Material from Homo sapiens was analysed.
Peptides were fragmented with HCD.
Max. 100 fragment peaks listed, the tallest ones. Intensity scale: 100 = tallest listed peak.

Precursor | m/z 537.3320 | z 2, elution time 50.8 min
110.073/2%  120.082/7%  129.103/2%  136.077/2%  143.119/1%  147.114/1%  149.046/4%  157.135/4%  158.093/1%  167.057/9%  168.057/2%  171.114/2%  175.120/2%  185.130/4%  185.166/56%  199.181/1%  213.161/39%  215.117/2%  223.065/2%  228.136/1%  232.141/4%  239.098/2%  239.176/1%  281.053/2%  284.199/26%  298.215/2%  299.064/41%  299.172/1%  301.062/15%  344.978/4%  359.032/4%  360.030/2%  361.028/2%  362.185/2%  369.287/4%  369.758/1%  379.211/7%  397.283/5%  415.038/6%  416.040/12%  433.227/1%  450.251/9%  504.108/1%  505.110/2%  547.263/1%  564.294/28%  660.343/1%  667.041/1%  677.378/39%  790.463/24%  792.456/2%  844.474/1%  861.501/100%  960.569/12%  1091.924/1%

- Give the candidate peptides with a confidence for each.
  IVALLNAFGR, probability 0.99

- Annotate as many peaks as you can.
  imm. F (120.082); int. VA-CO (143.119); int. AL-CO (157.135); y1-NH3 (158.093); int. VA (171.114); y1 (175.120); int. AL (185.130); a2 (185.166); b2 (213.161); y2-NH3 (215.117); int. LN (228.136); y2 (232.141); b3 (284.199); int. ALL (298.215); int. LNA (299.172); y3-NH3 (362.185); a4 (369.287); y3 (379.211); b4 (397.283); y4-NH3 (433.227); y4 (450.251); y5-NH3 (547.263); y5 (564.294); y6 (677.378); y7 (790.463); y8-NH3 (844.474); y8 (861.501); y9 (960.569)

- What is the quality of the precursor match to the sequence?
  Theoretical m/z 537.3269; mass error +9.4 ppm.